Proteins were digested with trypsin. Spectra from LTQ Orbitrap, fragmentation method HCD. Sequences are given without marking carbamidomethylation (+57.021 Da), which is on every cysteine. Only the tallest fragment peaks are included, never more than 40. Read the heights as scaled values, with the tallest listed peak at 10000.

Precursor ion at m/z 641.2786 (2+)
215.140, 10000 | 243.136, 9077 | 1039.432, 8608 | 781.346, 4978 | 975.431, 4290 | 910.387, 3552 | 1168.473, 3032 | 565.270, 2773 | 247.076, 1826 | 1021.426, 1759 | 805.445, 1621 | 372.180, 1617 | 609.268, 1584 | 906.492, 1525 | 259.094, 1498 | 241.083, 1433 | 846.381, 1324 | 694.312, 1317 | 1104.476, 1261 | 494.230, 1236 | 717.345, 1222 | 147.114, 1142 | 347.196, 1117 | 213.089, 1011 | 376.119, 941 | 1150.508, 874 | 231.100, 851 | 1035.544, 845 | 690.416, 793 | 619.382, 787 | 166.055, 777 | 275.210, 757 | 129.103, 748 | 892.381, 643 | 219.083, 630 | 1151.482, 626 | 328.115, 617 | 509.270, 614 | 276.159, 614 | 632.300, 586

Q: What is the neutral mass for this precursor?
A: Take the m/z, subtract 1.00728, multiply what remains by 2, and you get 1280.543 Da.

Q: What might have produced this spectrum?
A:
1) IEEESEAM(ox)AEK (confident, 99%)

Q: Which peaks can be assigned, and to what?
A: a2 (215.14) | b2 (243.14) | y9 (1039.43) | y7 (781.35) | y9-64 (975.43) | y8 (910.39) | y10 (1168.47) | y5 (565.27) | y9-18 (1021.43) | b3 (372.18) | internal EE (259.09) | internal EE-18 (241.08) | y6 (694.31) | y10-64 (1104.48) | y4 (494.23) | y7-64 (717.35) | y1 (147.11) | y3 (347.20) | internal EE-28 (231.10) | y1-18 (129.10) | y8-18 (892.38) | internal AM(ox) (219.08) | y2 (276.16)

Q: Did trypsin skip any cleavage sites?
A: It has none.